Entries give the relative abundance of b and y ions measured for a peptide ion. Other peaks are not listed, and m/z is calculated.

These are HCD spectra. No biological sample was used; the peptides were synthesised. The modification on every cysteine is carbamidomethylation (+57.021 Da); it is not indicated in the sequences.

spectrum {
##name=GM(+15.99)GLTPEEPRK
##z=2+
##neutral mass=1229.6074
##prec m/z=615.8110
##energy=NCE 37
     Mass Intensity annotation
-----------------------------
  147.113        10        y1
  205.064       310        b2
  262.086       420        b3
  375.170        30        b4
  378.206       200      y6^2
  400.267       519        y3
  428.730        50      y7^2
  476.217        20        b5
  529.309       130        y4
  658.352        70        y5
  755.405       999        y6
  856.452       390        y7
  969.536        40        y8
 1026.558       270        y9
}

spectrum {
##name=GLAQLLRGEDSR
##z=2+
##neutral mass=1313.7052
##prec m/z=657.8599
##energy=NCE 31
     Mass Intensity annotation
-----------------------------
  171.113        70        b2
  175.119        90        y1
  242.150        40        b3
  262.151       999        y2
  370.208        30        b4
  377.178        60        y3
  483.293        30        b5
  537.289        10      y9^2
  563.242        80        y5
  572.807        20     y10^2
  752.478        30        b7
  938.542        60        b9
 1053.569       709       b10
 1140.601        50       b11
}

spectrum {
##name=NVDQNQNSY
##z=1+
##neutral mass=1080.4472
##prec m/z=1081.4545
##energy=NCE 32
     Mass Intensity annotation
-----------------------------
  182.081        71        y1
  214.119       999        b2
  269.113       165        y2
  329.146       540        b3
  383.156       118        y3
  457.204       505        b4
  511.215       118        y4
  571.247       623        b5
  625.258       106        y5
  699.306       470        b6
  813.349        59        b7
  900.381        47        b8
}

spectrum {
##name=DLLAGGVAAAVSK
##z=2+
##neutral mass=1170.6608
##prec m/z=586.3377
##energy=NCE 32
     Mass Intensity annotation
-----------------------------
  147.113        20        y1
  229.118       999        b2
  234.145       130        y2
  333.213        90        y3
  342.202       400        b3
  404.250       100        y4
  413.239        60        b4
  470.261        40        b5
  472.282        20     y11^2
  475.287        90        y5
  527.282        30        b6
  546.325       170        y6
  645.393        50        y7
  702.414       120        y8
  759.436       579        y9
  830.473       549       y10
  943.557       110       y11
}